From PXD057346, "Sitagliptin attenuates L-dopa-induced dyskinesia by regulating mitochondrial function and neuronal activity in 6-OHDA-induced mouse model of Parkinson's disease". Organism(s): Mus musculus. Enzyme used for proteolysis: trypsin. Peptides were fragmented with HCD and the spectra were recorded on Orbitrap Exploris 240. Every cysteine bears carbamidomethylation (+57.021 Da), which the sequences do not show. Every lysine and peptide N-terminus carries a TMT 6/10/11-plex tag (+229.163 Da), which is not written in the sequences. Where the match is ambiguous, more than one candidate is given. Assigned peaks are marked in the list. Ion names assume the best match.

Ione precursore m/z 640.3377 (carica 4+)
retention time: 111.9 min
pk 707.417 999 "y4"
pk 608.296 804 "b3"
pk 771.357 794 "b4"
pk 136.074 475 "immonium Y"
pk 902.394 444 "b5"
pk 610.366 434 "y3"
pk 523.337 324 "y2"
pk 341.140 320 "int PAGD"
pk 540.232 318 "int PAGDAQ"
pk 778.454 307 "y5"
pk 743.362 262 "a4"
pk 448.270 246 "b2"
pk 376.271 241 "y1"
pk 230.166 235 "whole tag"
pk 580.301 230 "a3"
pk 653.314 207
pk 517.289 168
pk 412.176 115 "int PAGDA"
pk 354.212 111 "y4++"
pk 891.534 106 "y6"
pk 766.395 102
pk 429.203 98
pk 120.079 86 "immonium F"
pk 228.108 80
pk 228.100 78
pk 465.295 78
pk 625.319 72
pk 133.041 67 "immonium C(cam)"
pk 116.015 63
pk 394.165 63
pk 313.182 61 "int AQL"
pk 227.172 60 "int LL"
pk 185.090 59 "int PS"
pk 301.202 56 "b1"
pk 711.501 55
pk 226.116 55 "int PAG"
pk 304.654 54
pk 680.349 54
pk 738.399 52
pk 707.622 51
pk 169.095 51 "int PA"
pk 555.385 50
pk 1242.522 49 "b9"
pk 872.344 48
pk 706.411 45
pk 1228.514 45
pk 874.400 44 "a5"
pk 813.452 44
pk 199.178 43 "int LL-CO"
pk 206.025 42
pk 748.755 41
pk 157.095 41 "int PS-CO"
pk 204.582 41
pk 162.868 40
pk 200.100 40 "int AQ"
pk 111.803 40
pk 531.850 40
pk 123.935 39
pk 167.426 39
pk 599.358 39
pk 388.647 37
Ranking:
* AFCYMPAGDAQLLLAPSFK: very strong
Error: -10.2 ppm; Matched intensity: 80%; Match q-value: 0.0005; Neutral mass: 2557.322 Da; Order not shown by the fragments: P6-D9, A10-L13